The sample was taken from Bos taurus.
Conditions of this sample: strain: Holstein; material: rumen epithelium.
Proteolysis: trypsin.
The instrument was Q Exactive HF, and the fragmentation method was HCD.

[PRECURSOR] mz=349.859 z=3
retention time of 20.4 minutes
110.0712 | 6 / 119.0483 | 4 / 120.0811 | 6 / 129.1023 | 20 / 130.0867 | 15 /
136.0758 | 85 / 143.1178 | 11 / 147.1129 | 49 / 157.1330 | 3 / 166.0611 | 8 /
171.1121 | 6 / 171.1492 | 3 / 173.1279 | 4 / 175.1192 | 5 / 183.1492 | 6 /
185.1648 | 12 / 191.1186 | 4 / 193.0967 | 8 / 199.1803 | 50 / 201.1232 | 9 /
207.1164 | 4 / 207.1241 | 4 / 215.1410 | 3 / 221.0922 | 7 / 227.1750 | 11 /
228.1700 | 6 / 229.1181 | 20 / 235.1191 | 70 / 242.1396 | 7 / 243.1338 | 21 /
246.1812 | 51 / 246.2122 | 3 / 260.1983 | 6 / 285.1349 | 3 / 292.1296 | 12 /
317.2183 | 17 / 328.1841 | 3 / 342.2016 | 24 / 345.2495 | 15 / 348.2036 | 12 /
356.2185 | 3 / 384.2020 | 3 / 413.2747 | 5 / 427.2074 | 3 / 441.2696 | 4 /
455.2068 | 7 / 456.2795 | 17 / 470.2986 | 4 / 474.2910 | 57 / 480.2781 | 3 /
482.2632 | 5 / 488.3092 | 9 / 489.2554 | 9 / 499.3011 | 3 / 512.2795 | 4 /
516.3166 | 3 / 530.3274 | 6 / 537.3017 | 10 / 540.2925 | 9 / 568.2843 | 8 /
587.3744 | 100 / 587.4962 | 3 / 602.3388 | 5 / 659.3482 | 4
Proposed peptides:
1) PHIYGYAVK - 99%
Modifications: none
Elemental formula: C51H74N12O12
Bonds covered: 7 of 8
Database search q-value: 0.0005
From protein: Methyltransferase like 7A (METTL7A, Q3MHK8)
Taxon: Bos taurus
Residues whose order the peaks leave open: P1-H2
Assigned peaks:
imm. Y	136.08
b2	235.12
y2	246.18
y1	147.11
y1-18	129.10
y3	317.22
y1-17	130.09
int(GYA)	292.13
b3	348.20
y5	537.30
a5	540.29
b5	568.28
imm. H	110.07
y2-18	228.17
a2	207.12
y4	480.28